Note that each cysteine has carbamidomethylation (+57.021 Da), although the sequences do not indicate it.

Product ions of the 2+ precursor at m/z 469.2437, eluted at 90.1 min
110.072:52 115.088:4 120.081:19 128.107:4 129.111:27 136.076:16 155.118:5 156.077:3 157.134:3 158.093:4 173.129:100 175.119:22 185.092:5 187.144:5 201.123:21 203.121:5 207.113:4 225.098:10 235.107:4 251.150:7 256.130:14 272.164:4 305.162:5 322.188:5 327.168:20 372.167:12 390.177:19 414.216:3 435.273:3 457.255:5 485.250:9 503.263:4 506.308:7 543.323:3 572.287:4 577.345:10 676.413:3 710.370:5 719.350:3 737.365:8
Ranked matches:
* SLAYIHSF - 0.95
PTMs: none | Molecular formula: C45H64N10O12 | Monoisotopic mass: 936.4705 Da | Bond coverage: 4 of 7 | From protein: Glycogen synthase kinase-3 beta (GSK3B, P49841) | Organism: Homo sapiens | Precursor neutral mass: 936.473 Da | Residues the ladder does not order: S1-L2, H6-F8
Fragment assignments: immonium H = 110.072, immonium F = 120.081, immonium Y = 136.076, a2 = 173.129, b2 = 201.123, internal HS = 225.098, y2-H2O = 235.107, internal IH = 251.150, b3 = 272.164, y3-H2O = 372.167, y3 = 390.177, internal YIH = 414.216, y4-H2O = 485.250, y4 = 503.263, y6-H2O = 719.350, y6 = 737.365

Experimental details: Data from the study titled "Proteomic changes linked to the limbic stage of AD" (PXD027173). Sample species: Homo sapiens. Digestion enzyme: trypsin. Instrument: Q Exactive HF, HCD.